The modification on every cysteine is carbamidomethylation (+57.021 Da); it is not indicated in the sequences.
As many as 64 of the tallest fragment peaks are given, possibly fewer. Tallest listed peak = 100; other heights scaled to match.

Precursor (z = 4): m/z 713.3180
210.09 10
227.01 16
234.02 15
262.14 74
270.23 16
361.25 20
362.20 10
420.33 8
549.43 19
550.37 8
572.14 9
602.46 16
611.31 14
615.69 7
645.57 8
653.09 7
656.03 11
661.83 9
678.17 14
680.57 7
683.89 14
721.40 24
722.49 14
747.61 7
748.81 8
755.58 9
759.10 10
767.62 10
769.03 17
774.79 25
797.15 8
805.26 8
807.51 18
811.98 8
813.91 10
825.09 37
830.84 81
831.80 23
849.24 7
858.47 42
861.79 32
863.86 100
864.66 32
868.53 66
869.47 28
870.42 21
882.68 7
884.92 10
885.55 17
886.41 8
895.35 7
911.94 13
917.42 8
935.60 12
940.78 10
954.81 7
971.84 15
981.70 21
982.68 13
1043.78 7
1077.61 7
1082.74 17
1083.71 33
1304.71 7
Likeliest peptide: TCVADESHAGCDKSLHTLFGDELCK
Assignment confidence: confident
Mods: only the fixed ones
Error: +0.4 ppm
Intensity explained: 52%
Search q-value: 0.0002
Measured neutral mass: 2849.243 Da
Order taken from the database: A4-D5, E6-A9, C11-D12, K13-H16, G20-D21, L23-K25
Fragment annotation:
b2: 262.14
b3: 361.25
y3: 420.33
y4: 549.43
y4 iso1: 550.37
y6: 721.40
y6 iso1: 722.49
y20+++: 769.03
y13++: 774.79
b15-H2O++ or y21+++: 807.51
y22+++: 830.84
y23+++: 863.86
y7: 868.53
y7 iso1: 869.47
b16++: 884.92
y15++: 911.94
y24+++: 917.42
b17++: 935.60
y16++: 940.78
y8: 981.70
y8 iso1: 982.68
y9: 1082.74

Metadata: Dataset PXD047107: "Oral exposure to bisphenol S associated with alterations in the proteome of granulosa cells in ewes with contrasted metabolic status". Species of origin: Ovis aries. Digestion was done with trypsin. Mass spectrometer: LTQ Orbitrap Velos. Low-resolution MS/MS; allow 0.5 m/z on fragment masses.